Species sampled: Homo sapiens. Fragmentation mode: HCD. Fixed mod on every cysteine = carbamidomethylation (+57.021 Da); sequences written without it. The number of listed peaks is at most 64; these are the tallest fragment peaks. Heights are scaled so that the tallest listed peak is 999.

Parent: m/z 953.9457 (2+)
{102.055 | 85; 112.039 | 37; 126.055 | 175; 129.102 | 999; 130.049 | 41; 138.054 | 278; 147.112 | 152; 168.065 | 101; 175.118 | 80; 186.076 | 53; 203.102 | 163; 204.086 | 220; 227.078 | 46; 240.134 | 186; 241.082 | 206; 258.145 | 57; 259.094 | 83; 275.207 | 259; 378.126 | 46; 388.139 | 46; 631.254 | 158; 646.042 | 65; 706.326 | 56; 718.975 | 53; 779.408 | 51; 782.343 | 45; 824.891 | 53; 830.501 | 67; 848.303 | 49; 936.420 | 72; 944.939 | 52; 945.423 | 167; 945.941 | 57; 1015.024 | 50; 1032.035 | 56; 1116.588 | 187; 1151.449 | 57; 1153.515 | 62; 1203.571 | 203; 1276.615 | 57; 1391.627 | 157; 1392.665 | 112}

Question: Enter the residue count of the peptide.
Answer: Its length is 18 residues.

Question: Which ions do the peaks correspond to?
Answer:
- y1, 147.112
- y2, 275.207
- y8, 830.501
- y12, 1116.588
- y13, 1276.615
- y14, 1391.627
- y16(2+), 824.891
- b1, 130.049
- b2, 259.094
- b3, 388.139
- b5, 631.254
- b7, 848.303
- y1-H2O, 129.102
- b2-H2O, 241.082
- a1, 102.055
- prec-H2O(2+), 944.939
- prec-NH3(2+), 945.423

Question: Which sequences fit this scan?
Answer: [Acetyl]-SEEKDCGGGDALSNGIKK
Assignment confidence: 0.99

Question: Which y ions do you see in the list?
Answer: y1, y2, y8, y12, y13, y14 and y16.

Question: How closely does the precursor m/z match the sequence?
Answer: The expected m/z is 953.9442, making the error +1.6 ppm.

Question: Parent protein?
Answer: Oxysterol-binding protein-related protein 1 (OSBPL1A, Q9BXW6), residues 515 to 532.

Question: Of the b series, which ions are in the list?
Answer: b1, b2, b3, b5 and b7.